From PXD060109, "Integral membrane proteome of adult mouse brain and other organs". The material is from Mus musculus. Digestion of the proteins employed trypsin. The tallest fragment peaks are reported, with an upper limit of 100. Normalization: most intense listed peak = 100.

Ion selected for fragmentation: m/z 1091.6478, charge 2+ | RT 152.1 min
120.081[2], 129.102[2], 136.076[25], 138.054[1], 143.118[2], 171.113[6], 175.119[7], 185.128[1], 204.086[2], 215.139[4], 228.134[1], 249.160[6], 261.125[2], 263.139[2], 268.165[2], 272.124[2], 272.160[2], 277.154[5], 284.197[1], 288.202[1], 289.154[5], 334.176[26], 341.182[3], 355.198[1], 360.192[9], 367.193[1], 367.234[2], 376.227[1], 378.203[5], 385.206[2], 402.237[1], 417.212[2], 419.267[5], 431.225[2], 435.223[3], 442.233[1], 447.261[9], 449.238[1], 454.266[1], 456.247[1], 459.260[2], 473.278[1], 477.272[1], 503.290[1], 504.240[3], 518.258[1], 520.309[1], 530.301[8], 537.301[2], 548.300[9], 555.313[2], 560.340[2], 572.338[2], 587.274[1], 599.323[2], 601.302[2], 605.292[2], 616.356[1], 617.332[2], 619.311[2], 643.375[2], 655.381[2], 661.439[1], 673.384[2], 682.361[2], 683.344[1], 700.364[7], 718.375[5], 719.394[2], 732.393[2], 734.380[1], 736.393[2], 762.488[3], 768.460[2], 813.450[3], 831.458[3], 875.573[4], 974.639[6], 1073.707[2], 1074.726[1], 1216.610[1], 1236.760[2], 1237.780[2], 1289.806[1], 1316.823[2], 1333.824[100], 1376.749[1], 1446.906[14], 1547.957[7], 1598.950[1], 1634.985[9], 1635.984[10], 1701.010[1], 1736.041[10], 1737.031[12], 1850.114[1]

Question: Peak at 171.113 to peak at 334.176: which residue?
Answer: Gap 163.063: tyrosine (Y), residue mass 163.063.

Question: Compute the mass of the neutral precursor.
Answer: Multiplying (m/z − 1.00728) by 2 gives a neutral mass of 2181.281 Da.

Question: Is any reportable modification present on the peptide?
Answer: No modifications to list.

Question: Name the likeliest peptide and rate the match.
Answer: {"AVYITSTLPYVVLTIFLIR": 0.99}

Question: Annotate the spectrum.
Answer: 120.081 -> imm F; 136.076 -> imm Y; 143.118 -> a2; 171.113 -> b2; 175.119 -> y1; 215.139 -> internal IT; 249.160 -> internal YI-28; 261.125 -> internal PY; 263.139 -> internal VY; 277.154 -> internal YI; 288.202 -> y2; 334.176 -> b3; 360.192 -> internal PYV; 378.203 -> internal YIT; 419.267 -> a4; 447.261 -> b4; 459.260 -> internal PYVV; 473.278 -> internal LPYV; 477.272 -> internal VYIT; 530.301 -> b5-18; 617.332 -> b6-18; 661.439 -> y5; 718.375 -> b7-18; 736.393 -> b7; 762.488 -> y6; 831.458 -> b8-18; 875.573 -> y7; 974.639 -> y8; 1073.707 -> y9; 1236.760 -> y10; 1333.824 -> y11; 1446.906 -> y12; 1547.957 -> y13; 1634.985 -> y14; 1635.984 -> y14 iso1; 1736.041 -> y15; 1737.031 -> y15 iso1

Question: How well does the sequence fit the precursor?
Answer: Calc. m/z 1091.6479, error -0.1 ppm.